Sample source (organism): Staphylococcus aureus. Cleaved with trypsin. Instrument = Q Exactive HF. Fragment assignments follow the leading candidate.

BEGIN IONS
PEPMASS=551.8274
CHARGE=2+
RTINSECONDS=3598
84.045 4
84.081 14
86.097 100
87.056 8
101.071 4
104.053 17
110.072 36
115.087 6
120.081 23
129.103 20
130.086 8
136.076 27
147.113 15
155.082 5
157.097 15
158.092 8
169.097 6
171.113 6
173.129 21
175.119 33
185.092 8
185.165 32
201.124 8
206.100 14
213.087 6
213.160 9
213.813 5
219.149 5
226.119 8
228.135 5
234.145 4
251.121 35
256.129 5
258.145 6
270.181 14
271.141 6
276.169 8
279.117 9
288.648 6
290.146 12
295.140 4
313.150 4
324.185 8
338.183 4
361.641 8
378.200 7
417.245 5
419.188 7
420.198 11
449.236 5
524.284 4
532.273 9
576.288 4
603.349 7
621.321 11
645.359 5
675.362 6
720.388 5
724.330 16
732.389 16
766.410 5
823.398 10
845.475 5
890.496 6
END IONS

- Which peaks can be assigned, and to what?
  y1+ = 147.11, y2+ = 234.15, y4+ = 378.20, y5+ = 449.24, y7+ = 621.32, y8+ = 720.39, y9++ = 417.25, y10+ = 890.50, b2+ = 213.16, b3+ = 270.18, y1-H2O+ = 129.10, y1-NH3+ = 130.09, y6-H2O+ = 532.27, a2+ = 185.17, Imm-K-NH3 = 84.08, Imm-L/I = 86.10

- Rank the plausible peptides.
  VIGLVATAGSSK
Certainty: very strong
Also possible: none

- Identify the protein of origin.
  FMN-dependent NADPH-azoreductase (ssuE, A0A380DKH0), residues 156 to 167 (other genes whose proteins hold it: 5).

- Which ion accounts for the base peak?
  The m/z 86.097 peak is Imm-L/I, meaning the immonium ion of leucine or isoleucine.